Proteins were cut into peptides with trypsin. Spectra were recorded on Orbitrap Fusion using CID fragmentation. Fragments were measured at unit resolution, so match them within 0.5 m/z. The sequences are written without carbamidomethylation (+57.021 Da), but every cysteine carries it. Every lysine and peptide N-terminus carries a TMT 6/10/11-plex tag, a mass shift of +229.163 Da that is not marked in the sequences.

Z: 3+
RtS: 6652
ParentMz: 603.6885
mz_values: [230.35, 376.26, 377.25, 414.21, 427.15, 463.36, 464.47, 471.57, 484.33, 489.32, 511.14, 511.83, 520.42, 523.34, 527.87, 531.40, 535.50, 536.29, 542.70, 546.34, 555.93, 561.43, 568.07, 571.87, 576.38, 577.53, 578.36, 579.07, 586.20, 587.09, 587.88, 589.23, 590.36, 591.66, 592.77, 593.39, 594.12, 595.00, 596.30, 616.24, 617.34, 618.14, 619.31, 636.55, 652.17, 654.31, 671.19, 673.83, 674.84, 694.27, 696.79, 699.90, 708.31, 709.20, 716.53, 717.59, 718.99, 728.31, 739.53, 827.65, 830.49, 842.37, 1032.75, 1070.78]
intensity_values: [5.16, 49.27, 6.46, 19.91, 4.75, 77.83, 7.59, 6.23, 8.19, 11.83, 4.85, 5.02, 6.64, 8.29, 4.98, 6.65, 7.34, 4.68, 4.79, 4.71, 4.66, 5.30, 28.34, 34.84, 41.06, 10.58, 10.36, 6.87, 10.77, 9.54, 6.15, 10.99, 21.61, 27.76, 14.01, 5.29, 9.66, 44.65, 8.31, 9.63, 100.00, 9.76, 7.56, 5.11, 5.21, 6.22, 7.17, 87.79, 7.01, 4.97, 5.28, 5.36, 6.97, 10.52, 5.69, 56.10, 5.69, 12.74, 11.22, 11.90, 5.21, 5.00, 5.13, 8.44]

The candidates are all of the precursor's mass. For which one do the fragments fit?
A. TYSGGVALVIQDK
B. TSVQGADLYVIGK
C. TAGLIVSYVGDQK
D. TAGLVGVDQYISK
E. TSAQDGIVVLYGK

Selected: D, TAGLVGVDQYISK. In terms of matched b and y ions, the counts are 4 for A, 4 for B, 4 for C, 10 for D and 8 for E.

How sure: 0.99
Labelled peaks: y1 376.26, y1 13C 377.25, b7++ 414.21, y2 463.36, y2 13C 464.47, y3 576.38, y3 13C 577.53, b10++ 617.34, b11++ 673.83, b12++ 717.59, b6 728.31, y4 739.53, b7 827.65, b9 1070.78